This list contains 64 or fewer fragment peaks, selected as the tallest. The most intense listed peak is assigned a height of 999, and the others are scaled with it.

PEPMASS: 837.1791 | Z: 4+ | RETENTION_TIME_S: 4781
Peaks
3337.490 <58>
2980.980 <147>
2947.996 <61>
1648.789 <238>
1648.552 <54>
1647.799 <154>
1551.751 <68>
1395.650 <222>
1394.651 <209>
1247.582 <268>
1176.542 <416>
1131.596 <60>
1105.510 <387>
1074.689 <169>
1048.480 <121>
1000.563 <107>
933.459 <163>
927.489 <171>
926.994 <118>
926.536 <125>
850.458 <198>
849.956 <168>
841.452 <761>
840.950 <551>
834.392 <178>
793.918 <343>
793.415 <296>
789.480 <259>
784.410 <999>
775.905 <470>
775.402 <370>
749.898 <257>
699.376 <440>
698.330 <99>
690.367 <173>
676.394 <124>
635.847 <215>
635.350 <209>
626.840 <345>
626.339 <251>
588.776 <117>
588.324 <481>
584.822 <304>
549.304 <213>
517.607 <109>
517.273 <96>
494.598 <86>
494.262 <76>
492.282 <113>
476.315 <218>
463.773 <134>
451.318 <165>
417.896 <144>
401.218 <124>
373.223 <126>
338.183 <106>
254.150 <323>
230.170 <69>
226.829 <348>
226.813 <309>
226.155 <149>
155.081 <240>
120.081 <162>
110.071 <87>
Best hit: (+304.21)-VQSGIHGNATQTSIPGVFAAGDVMDHIYR - 99%
Explained intensity: 75% | Cleavages seen: 21 of 28 | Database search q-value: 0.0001 | Precursor neutral mass: 3344.687 Da | Order not fixed by the main ion series: V1-G4, P15-G16, M24-D25, H26-I27, Y28-R29
Fragment matches: immonium H (110.071), immonium F (120.081), int. PG (155.081), int. PGV (254.150), y2 (338.183), int. PGVF (401.218), b6(2+) (463.773), b7(2+) (492.282), b8(2+) (549.304), b9(2+) (584.822), y4 (588.324), y10(2+) (588.776), b10-18(2+) (626.339), b10-18(2+) 13C (626.840), b10(2+) (635.350), b10(2+) 13C (635.847), b4 (676.394), b11-18(2+) (690.367), b11(2+) (699.376), b12(2+) (749.898), b13-18(2+) (784.410), b5 (789.480), b13(2+) (793.415), b13(2+) 13C (793.918), y6 (834.392), b14-18(2+) (840.950), b14-18(2+) 13C (841.452), b14(2+) (849.956), b14(2+) 13C (850.458), b6 (926.536), b16(2+) (926.994), b16(2+) 13C (927.489), y7 (933.459), y8 (1048.480), y9 (1105.510), y10 (1176.542), y11 (1247.582), y12 (1394.651), y12 13C (1395.650), y15 (1647.799), y15 13C (1648.789)

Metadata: Peptides were generated by digestion with trypsin. Measurements were performed with Orbitrap Fusion Lumos as the instrument.